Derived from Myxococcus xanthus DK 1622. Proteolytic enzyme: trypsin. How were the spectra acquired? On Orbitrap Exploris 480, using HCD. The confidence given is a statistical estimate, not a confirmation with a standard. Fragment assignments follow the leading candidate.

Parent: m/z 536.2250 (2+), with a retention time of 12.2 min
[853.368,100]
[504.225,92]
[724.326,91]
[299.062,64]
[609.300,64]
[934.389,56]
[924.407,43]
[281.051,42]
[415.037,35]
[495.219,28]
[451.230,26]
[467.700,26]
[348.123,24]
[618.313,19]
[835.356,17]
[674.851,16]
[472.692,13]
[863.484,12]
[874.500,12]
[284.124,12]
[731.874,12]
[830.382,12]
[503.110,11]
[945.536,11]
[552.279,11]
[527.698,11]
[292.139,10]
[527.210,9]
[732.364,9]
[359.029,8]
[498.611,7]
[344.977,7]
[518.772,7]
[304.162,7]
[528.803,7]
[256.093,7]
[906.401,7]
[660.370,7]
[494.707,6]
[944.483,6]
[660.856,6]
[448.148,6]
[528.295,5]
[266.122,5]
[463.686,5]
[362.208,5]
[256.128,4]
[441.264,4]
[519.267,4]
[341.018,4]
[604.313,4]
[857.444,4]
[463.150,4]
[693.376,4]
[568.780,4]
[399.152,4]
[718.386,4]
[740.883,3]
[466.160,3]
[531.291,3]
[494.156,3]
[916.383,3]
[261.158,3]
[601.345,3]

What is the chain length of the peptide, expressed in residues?
The peptide is 9 residues long.

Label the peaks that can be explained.
304.162 y2 +ER; 451.230 y3 +F; 552.279 y4 +T; 609.300 y5 +G; 724.326 y6 +D; 853.368 y7 +E; 924.407 y8 +A; 348.123 b3 +M(+15.99)AE; 463.150 b4 +D; 835.356 y7-18; 906.401 y8-18; 284.124 b3-64; 399.152 b4-64; 504.225 prec-64^2

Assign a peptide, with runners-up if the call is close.
* M(+15.99)AEDGTFER, near certain

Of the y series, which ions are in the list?
y2, y3, y4, y5, y6, y7 and y8.

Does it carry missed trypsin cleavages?
No.

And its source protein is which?
Small ribosomal subunit protein uS2 (rpsB, Q1D1H9), residues 123 to 131.